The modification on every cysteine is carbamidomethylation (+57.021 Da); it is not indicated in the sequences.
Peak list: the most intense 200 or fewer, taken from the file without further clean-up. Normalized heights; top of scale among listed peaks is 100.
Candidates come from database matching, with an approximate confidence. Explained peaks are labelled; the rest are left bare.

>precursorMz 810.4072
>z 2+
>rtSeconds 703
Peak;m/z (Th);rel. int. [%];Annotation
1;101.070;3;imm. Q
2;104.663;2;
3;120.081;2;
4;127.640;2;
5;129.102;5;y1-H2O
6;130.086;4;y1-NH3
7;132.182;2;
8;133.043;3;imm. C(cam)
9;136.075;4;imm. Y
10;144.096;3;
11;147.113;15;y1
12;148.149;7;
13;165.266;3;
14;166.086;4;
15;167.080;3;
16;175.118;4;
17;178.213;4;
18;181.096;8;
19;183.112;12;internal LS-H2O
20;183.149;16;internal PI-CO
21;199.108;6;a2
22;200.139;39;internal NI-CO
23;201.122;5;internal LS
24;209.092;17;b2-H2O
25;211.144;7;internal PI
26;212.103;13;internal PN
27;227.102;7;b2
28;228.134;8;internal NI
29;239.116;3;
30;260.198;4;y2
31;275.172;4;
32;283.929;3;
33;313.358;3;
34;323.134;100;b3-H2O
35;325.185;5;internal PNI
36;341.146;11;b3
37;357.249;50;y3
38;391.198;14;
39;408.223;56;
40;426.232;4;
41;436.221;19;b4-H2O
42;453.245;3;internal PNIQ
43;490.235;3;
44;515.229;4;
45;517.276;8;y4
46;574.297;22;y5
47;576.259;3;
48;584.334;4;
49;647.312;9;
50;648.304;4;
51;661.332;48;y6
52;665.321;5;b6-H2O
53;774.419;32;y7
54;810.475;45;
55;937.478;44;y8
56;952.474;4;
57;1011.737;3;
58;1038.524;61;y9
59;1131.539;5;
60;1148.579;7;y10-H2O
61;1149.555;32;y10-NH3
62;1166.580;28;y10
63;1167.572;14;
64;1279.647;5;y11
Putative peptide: EPNIQTYLSGCPIK
P(correct): 99%
Theoretical neutral mass: 1618.8025 Da | Share of listed intensity explained: 74% | Order not fixed by the main ion series: E1-P2

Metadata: Sample details: material: cells. Digested with trypsin. MS instrument: Orbitrap Fusion Lumos.